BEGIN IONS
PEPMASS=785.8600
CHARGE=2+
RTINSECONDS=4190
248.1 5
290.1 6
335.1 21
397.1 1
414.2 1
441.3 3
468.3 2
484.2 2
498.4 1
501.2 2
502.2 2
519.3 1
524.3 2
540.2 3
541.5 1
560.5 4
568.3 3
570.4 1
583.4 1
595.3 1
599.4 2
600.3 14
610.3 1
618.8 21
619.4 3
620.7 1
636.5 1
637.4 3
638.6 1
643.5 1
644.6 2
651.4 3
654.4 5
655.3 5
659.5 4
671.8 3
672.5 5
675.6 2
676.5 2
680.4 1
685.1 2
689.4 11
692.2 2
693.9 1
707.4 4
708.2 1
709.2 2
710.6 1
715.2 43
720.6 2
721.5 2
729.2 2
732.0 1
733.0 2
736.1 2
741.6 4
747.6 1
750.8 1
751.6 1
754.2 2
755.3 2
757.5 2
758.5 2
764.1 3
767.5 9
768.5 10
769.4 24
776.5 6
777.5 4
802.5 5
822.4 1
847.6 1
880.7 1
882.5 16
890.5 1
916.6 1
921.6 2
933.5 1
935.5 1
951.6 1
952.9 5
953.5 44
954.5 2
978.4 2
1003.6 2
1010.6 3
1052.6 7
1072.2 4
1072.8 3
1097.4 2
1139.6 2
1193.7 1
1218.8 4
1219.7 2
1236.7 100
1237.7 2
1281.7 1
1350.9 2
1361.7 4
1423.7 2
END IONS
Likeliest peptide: (cam)-YNPSVAINSYDDR
How sure: 0.90
Modified residues: carbamidomethylation on the N-terminus | Molecular formula: C67H99N19O25 | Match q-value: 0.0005 | Protein's organism: Bacillus subtilis | Measured neutral mass: 1569.705 Da | Order not shown by the fragments: Y1-N2, Y10-R13
Assignments:
* 1236.7 = y_11
* 953.5 = y_8
* 769.4 = y_6
* 335.1 = b_2
* 618.8 = y_11(2+)
* 882.5 = y_7
* 600.3 = b_5-H2O
* 689.4 = b_6
* 1052.6 = y_9
* 672.5 = b_6-NH3
* 655.3 = y_5
* 802.5 = b_7
* 1218.8 = y_11-H2O
* 637.4 = y_5-H2O
* 568.3 = y_4
* 1139.6 = y_10
* 501.2 = b_4-H2O
* 1237.7 = y_11+i
* 954.5 = y_8+i
* 1219.7 = y_11-H2O+i
* 638.6 = y_5-H2O+i

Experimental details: The sample under study is from Bacillus subtilis subsp. subtilis str. 168. The sample: strain: 168 trp+; material: cells; extract: trypsin digest; method: LTQ Orbitrap Elite, CID. Proteolytic enzyme: trypsin. The spectra were recorded with CID fragmentation. The fragment scans are low resolution (about ±0.5 m/z).